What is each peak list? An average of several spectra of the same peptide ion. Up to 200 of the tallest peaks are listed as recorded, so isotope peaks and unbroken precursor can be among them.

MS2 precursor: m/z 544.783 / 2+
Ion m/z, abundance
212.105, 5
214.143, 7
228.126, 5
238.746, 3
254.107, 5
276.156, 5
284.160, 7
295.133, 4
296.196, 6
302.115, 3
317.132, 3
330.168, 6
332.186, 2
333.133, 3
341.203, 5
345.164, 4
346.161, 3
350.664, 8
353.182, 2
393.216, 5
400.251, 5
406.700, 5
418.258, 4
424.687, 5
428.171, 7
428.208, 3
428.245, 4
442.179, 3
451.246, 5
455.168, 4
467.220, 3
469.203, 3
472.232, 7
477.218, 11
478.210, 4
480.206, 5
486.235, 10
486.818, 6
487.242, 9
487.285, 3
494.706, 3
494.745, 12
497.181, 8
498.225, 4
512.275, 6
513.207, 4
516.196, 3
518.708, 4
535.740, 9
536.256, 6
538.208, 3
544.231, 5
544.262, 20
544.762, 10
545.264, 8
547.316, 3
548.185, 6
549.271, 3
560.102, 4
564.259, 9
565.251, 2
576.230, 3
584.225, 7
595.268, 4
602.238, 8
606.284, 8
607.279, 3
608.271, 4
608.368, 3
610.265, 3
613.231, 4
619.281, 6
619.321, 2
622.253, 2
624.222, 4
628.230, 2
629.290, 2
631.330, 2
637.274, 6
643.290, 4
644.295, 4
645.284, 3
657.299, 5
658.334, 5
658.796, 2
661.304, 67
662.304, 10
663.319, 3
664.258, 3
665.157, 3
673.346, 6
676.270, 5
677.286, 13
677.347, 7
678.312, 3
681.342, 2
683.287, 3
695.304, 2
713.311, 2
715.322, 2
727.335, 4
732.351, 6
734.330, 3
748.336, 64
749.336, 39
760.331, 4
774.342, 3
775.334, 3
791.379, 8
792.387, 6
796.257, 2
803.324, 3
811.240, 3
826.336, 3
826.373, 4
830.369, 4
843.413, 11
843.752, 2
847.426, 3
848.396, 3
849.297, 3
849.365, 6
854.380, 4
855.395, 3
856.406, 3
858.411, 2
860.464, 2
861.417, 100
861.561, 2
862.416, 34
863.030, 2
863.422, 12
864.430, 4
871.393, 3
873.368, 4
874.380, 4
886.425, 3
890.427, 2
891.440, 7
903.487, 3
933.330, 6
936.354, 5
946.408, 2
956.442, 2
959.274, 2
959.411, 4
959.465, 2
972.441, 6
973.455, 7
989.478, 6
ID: VQLSPSDQSK
Confidence: secure
Elemental formula: C45H77N13O18
Matched intensity: 44%
Residues the ladder does not order: S9-K10
Peak identities:
ion	m/z
b2	228.126
b3	341.203
y3-NH3	345.164
a4	400.251
internal PSDQ	428.171
b4	428.245
y4	477.218
y9-H2O²⁺	486.235
prec-NH3²⁺	536.256
y5	564.259
y6-H2O	643.290
y6	661.304
y6 13C	662.304
y6 13C2	663.319
b7	727.335
y7	748.336
y7 13C	749.336
y8-H2O	843.413
b8	855.395
b8 13C	856.406
y8	861.417
y8 13C	862.416
y8 13C2	863.422
y8 13C3	864.430
y9-NH3	972.441
y9	989.478

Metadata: Sample species: Zea mays. Ion dissociation was performed by CID.